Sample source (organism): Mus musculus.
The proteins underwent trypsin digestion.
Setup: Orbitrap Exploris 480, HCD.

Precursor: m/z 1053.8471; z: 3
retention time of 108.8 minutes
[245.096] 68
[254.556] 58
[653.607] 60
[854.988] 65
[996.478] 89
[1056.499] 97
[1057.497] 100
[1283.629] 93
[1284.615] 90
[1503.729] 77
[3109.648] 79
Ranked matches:
1. LGNPSRSEDVLDYGPFKDIPAYSQDTFK (prob. 60%)
2. another sequence or form (prob. 40%)
Neutral mass: 3158.519 Da
Peak labels:
[245.096] 68 unassigned
[254.556] 58 unassigned
[653.607] 60 unassigned
[854.988] 65 unassigned
[996.478] 89 y17^2
[1056.499] 97 y9
[1057.497] 100 y9 isotope
[1283.629] 93 b12
[1284.615] 90 y11
[1503.729] 77 b14
[3109.648] 79 unassigned